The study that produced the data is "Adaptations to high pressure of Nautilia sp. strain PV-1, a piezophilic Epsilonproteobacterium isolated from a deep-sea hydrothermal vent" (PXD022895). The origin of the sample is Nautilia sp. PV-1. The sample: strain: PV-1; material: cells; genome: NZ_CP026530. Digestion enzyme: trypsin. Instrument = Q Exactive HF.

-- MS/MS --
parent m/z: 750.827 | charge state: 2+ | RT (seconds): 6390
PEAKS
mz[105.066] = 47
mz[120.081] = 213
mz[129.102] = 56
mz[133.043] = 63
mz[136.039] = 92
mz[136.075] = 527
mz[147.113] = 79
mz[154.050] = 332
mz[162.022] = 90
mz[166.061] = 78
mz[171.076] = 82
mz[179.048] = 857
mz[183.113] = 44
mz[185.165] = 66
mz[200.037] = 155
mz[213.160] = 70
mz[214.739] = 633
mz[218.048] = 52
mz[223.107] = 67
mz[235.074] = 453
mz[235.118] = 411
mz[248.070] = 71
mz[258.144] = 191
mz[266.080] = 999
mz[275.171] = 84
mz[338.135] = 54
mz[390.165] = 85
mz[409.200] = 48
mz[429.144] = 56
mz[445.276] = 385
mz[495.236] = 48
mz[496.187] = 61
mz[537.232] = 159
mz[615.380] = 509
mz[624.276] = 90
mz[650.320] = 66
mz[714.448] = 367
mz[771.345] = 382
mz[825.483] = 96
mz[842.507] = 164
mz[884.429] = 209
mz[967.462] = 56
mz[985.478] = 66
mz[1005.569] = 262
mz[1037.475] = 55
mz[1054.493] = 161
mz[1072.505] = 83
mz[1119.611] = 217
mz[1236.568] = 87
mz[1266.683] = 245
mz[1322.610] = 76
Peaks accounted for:
* 179.048 = y1 +C[Carbamidomethyl]
* 266.080 = y2 +S
* 429.144 = y3 +Y
* 235.118 = b2 +PH
* 495.236 = b4 +PY
* 624.276 = b5 +E
* 771.345 = b6 +F
* 884.429 = b7 +I
* 985.478 = b8 +T
* 1072.505 = b9 +S
* 1322.610 = b11 +YS
* 248.070 = y2-H2O
* 967.462 = b8-H2O
* 1054.493 = b9-H2O
* 338.135 = int(SYS)
* 390.165 = int(PYE)
* 537.232 = int(PYEF)
* 650.320 = int(PYEFI)
* 120.081 = imm F
* 133.043 = imm C(cam)
* 136.075 = imm Y
Best candidate: PHPYEFITSYSC[Carbamidomethyl]
Assignment confidence: secure
Cleavages seen: 9 of 11
Source protein: Glutamine synthetase (glnA, B9L8G1)
Location: 469-480
Precursor neutral mass: 1499.639 Da
Stretches of unproven order: P1-H2, P3-Y4